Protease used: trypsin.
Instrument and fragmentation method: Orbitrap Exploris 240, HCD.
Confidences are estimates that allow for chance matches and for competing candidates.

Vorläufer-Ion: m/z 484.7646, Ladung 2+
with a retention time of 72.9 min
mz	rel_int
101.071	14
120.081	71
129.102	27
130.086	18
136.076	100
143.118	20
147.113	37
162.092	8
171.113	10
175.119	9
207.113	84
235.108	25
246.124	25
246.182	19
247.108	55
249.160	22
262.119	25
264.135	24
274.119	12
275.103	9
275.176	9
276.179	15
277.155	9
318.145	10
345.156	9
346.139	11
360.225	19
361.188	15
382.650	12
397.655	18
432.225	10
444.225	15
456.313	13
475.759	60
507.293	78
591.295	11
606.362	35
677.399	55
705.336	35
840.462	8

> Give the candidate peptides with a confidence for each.
1) QYAVFNVK (high)

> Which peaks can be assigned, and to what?
a1 (101.071), imm F (120.081), y1-18 (129.102), y1-17 (130.086), imm Y (136.076), int(AV-28) (143.118), y1 (147.113), int(AV) (171.113), int(YA-28) (207.113), int(YA) (235.108), y2 (246.182), int(FN) (262.119), a2 (264.135), b2-18 (274.119), b2-17 (275.103), b3-18 (345.156), b3-17 (346.139), y3 (360.225), int(VFN) (361.188), int(AVFN) (432.225), b4-18 (444.225), prec-18^2 (475.759), y4 (507.293), b5-18 (591.295), y5 (606.362), y6 (677.399), b6-18 (705.336), y7 (840.462)

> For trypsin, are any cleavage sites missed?
No.

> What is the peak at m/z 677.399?
The m/z 677.399 peak is y6, meaning the last 6 residues (AVFNVK), charge 1+.